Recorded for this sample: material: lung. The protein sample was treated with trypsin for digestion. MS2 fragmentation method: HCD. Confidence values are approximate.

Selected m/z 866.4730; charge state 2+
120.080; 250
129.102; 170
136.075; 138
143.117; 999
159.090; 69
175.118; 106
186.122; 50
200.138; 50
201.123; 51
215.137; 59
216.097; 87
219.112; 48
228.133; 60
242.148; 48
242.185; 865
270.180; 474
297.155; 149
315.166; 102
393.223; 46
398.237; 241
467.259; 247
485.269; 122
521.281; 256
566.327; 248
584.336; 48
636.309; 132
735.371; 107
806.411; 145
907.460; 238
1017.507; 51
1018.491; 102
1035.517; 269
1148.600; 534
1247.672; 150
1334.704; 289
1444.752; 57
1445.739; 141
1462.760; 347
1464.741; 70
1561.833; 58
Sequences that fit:
* [Carbamidomethyl]-IVQSVIQTAVDQFAR (80%)
* other (20%)
Assignments: imm(F) = 120.08; a1 = 143.12; y1 = 175.12; int VQ-CO = 200.14; int QS = 216.10; int FA = 219.11; int VQ = 228.13; int IQ = 242.15; a2 = 242.19; b2 = 270.18; int VQS-H2O = 297.16; int VQS = 315.17; y3 = 393.22; b3 = 398.24; b4-H2O = 467.26; b4 = 485.27; y4 = 521.28; b5-H2O = 566.33; b5 = 584.34; y5 = 636.31; y6 = 735.37; y7 = 806.41; y8 = 907.46; y9-H2O = 1017.51; y9-NH3 = 1018.49; y9 = 1035.52; y10 = 1148.60; y11 = 1247.67; y12 = 1334.70; y13-H2O = 1444.75; y13-NH3 = 1445.74; y13 = 1462.76; y14 = 1561.83